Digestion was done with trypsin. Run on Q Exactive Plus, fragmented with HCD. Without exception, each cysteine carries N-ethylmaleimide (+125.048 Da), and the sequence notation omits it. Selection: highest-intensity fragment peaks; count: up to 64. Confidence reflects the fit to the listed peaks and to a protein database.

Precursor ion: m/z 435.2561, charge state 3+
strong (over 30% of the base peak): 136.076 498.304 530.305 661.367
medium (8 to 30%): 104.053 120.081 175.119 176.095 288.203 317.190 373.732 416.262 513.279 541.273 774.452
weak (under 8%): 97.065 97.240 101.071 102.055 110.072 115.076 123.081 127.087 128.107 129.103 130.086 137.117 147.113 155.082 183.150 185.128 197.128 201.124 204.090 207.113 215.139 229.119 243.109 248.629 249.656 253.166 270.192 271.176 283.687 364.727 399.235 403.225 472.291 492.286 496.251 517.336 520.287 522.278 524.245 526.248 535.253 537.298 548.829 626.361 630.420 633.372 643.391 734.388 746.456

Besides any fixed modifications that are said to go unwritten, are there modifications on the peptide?
No.

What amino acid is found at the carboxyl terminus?
Arginine, R.

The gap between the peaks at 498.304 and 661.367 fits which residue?
A difference of 163.063 is observed; it matches tyrosine (Y), residue mass 163.063.

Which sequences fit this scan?
LRLDYLNQLR, 99%

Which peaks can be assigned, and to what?
mz,ion
661.367,b5
530.305,y4
498.304,b4
136.076,Y immonium
513.279,y4-NH3
175.119,y1
416.262,y3
288.203,y2
774.452,b6
643.391,y5
201.124,int(LD-CO)
229.119,int(LD)
633.372,a5
399.235,y3-NH3
253.166,b2-NH3
243.109,int(NQ)
101.071,Q immonium
626.361,y5-NH3
127.087,b2-NH3++
746.456,a6
271.176,y2-NH3
270.192,b2
249.656,b4++

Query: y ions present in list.
y1, y2, y3, y4 and y5.

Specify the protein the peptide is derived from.
Transcription termination factor 5, mitochondrial (mTerf5, Q9VEB4), residues 363 to 372.